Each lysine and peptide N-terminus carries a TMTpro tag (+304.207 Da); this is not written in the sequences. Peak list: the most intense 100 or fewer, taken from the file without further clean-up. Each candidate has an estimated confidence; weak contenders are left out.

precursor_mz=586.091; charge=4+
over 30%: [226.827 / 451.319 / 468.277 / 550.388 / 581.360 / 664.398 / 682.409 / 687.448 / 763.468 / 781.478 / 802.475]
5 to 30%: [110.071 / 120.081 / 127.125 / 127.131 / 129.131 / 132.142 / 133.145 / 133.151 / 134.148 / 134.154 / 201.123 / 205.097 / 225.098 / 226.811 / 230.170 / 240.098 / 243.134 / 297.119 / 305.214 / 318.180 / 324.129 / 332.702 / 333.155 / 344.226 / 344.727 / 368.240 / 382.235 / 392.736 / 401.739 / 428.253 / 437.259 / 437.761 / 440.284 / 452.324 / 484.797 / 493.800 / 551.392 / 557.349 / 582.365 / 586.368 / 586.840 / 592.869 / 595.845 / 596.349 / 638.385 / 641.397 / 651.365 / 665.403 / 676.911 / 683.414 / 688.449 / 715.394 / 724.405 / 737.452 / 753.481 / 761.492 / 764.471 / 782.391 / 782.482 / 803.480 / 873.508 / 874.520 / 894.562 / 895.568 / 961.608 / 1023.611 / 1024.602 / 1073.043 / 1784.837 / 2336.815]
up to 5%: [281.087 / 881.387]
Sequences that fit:
- YLTVIEQGFLAN[Deamidated]HVK | 99%
Modified residues: deamidation on N12 | Calculated monoisotopic mass: 2340.3339 Da | Bond coverage: 13 of 14 | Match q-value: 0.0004
Assignments: immonium H 110.071 | immonium F 120.081 | reporter ion 127.125 | reporter ion 127.131 | reporter ion 129.131 | reporter ion 132.142 | reporter ion 133.145 | reporter ion 133.151 | reporter ion 134.148 | reporter ion 134.154 | int(TV) 201.123 | int(GF) 205.097 | int(IE) 243.134 | whole tag 305.214 | int(GFL) 318.180 | int(AN[Deamidated]H) 324.129 | int(QGF) 333.155 | y3^2+ 344.226 | y3^2+ M+1 344.727 | y4^2+ 401.739 | y5^2+ 437.259 | y5^2+ M+1 437.761 | a1 440.284 | y1 451.319 | y1 M+1 452.324 | b1 468.277 | y6^2+ 493.800 | y2 550.388 | y2 M+1 551.392 | b2 581.360 | b2 M+1 582.365 | y8^2+ 595.845 | y8^2+ M+1 596.349 | y9-NH3^2+ 651.365 | b3-H2O 664.398 | b3-H2O M+1 665.403 | b3 682.409 | b3 M+1 683.414 | y3 687.448 | y3 M+1 688.449 | y10-H2O^2+ 715.394 | a4 753.481 | b4-H2O 763.468 | b4-H2O M+1 764.471 | b4 781.478 | b4 M+1 782.482 | y4 802.475 | y4 M+1 803.480 | y5 873.508 | y5 M+1 874.520 | b5 894.562 | b5 M+1 895.568 | b6 1023.611

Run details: The peptides come from proteins digested with trypsin. The instrument used was Orbitrap Fusion Lumos.